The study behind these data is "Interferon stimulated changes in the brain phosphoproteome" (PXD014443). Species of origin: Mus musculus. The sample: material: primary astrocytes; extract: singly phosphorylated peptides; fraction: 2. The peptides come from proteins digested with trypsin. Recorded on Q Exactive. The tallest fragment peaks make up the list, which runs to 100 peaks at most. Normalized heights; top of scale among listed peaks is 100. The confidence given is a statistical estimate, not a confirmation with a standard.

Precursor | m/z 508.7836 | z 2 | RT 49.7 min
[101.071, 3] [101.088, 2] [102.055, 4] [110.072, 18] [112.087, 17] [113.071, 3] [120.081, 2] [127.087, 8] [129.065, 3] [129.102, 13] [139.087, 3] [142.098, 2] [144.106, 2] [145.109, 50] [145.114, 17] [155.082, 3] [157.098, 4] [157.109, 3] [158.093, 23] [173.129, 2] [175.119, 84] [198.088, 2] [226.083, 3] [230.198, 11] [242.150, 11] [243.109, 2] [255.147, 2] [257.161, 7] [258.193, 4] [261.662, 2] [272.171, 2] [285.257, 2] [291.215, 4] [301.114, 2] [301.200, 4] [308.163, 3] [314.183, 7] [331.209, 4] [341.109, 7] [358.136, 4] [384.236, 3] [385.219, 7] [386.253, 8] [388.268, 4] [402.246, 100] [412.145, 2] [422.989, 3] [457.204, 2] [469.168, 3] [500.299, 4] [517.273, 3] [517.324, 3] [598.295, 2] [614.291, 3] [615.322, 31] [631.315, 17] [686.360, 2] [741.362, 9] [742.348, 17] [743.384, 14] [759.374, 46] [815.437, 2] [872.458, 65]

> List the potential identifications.
1. [iTRAQ4plex]-IQNDAGVR 99%

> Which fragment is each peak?
imm Q (101.071); imm R-NH3 (112.087); internal-AG (129.065); internal-GV-CO (129.102); tag ion (145.109); internal-GV (157.098); y1-H2O (157.109); y1-NH3 (158.093); y1 (175.119); a1 (230.198); internal-QN (243.109); y2-NH3 (257.161); b1 (258.193); internal-NDA (301.114); y3-NH3 (314.183); y3 (331.209); internal-QND (358.136); y4-H2O (384.236); y4-NH3 (385.219); b2 (386.253); y4 (402.246); b3 (500.299); y5 (517.273); b4-NH3 (598.295); y6-NH3 (614.291); b4 (615.322); y6 (631.315); b5 (686.360); y7-H2O (741.362); y7-NH3 (742.348); b6 (743.384); y7 (759.374)

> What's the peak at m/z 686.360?
Ion: b5. m/z: 686.360. Corresponds to the first 5 residues (IQNDA), charge 1+.